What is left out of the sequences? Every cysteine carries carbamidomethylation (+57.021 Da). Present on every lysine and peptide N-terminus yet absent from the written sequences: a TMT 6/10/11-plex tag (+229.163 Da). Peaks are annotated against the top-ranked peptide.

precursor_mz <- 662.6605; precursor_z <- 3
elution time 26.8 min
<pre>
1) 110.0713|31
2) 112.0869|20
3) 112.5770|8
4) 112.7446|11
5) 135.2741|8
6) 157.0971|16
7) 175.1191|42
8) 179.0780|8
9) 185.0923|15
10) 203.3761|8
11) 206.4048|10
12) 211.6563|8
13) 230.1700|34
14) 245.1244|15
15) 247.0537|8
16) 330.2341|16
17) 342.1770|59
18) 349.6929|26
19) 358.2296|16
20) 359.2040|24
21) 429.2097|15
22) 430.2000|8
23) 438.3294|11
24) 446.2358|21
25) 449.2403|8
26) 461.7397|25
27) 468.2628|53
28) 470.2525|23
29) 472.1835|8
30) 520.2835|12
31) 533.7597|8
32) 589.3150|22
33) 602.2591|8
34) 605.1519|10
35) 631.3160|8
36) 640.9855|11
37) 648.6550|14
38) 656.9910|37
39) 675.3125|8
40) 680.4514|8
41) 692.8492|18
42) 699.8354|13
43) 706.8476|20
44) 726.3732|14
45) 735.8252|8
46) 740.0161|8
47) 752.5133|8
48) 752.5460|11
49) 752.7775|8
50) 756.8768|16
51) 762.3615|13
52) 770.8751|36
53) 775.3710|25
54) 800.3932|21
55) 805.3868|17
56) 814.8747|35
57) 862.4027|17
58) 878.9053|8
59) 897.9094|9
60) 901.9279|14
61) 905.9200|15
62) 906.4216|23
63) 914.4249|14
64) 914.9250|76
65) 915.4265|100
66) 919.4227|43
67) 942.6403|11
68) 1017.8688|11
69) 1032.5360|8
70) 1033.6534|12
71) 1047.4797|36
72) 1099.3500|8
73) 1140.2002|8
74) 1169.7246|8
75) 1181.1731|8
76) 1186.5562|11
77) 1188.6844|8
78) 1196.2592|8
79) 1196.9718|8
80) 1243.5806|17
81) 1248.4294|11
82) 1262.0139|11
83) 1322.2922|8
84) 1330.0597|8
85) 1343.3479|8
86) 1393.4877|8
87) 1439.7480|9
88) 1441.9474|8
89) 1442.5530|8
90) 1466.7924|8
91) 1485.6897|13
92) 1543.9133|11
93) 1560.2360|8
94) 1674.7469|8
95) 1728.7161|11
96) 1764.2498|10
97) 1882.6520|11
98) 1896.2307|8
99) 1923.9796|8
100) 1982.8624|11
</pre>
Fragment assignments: 175.12: y1, 359.20: y3, 446.24: y4, 631.32: y6, 775.37: y8, 862.40: y9, 919.42: y10, 1047.48: y11, 814.87: y17^2, 358.23: b1, 589.32: b4, 726.37: b5, 470.25: b7^2, 706.85: b13^2, 770.88: b14^2, 245.12: y2-NH3, 342.18: y3-NH3, 429.21: y4-NH3, 1186.56: y12-NH3, 1243.58: y13-NH3, 461.74: b7-NH3^2, 762.36: b14-NH3^2, 805.39: b15-H2O^2, 330.23: a1, 656.99: parent-NH3^3, 157.10: internal SP-CO, 185.09: internal SP, 110.07: H immonium, 112.09: R-NH3 immonium, 230.17: tag ion
Likeliest peptide: QSSGHGRQGSGSGQSPSR
Probability: 0.99
Next best: none in contention
Modifications: only the fixed ones
Theoretical neutral mass: 1984.9626 Da
Precursor error: -1.5 ppm
Intensity explained: 44%
Bonds covered: 12 of 17
Protein: Hornerin (HRNR, Q86YZ3)
Neutral mass: 1984.960 Da
Order not fixed by the main ion series: S2-G4, G6-R7, G11-S12, P16-S17

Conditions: The sample originates from Homo sapiens. Sample conditions: strain: SK-N-SH; material: cells; extract: streptavidin enrichment of probe-labelled proteins, tryptic peptides; fraction: fraction 1. The digesting enzyme was trypsin. Tandem mass spectra were obtained on Orbitrap Fusion by means of HCD fragmentation.